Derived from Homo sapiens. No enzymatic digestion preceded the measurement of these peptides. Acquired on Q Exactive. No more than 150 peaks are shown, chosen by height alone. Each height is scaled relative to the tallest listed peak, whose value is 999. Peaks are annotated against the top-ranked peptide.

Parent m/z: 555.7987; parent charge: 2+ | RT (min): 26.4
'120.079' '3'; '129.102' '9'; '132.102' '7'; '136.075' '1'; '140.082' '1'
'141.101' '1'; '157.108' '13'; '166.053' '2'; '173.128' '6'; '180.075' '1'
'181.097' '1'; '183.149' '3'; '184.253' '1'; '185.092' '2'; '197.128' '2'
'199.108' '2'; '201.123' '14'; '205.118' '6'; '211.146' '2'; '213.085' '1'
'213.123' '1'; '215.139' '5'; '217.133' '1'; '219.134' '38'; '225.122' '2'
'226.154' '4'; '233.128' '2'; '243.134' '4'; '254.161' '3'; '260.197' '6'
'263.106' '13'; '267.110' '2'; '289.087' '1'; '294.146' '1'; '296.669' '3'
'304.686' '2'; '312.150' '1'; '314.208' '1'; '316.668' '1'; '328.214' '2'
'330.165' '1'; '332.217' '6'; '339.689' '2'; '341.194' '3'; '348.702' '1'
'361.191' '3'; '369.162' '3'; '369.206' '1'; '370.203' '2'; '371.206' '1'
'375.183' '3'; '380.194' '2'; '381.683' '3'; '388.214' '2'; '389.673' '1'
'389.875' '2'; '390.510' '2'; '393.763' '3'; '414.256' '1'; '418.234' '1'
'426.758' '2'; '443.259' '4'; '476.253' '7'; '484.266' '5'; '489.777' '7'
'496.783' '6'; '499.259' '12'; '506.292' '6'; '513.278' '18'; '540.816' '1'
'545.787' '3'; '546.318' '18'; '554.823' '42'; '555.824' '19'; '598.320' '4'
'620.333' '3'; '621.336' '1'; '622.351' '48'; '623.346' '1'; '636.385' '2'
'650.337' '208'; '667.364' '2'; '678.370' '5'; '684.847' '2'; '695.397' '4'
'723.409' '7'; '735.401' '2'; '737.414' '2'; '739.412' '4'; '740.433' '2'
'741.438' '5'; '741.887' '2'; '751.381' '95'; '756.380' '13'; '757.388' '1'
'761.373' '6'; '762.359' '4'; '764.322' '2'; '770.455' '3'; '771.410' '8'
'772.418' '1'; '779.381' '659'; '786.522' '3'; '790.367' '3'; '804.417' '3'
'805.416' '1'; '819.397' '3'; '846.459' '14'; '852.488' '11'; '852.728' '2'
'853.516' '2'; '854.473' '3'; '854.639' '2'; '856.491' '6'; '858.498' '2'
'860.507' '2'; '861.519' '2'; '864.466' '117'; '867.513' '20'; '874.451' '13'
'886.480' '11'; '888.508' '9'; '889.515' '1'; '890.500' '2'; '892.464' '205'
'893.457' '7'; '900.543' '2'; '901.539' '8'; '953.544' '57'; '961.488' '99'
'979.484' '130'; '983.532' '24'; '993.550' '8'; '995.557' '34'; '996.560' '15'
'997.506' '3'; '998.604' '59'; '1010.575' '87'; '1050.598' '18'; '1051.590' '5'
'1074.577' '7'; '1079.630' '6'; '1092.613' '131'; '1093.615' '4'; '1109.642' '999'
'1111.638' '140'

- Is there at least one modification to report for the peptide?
  None.

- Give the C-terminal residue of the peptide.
  That is leucine or isoleucine (L/I).

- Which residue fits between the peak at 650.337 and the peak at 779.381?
  Gap: 129.044 | Match: glutamate (E) | Residue mass: 129.043

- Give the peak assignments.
  132.102 y1, 185.092 b2, 201.123 y2-H2O, 215.139 EI-CO internal, 219.134 y2, 225.122 EI-H2O internal, 243.134 EI internal, 254.161 PR internal, 267.110 HE internal, 314.208 y3-H2O, 316.668 b6-H2O++, 330.165 EIS internal, 332.217 y3, 341.194 b3, 380.194 HEI internal, 381.683 b7-NH3++, 513.278 b5, 598.320 y5, 650.337 b6, 751.381 a7, 761.373 b7-H2O, 762.359 b7-NH3, 779.381 b7, 864.466 a8, 874.451 b8-H2O, 892.464 b8, 961.488 b9-H2O

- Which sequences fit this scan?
  1. SPRTAHEISL (very high, 99%)

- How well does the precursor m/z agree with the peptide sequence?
  A theoretical m/z of 555.7987 puts the error at -0.1 ppm.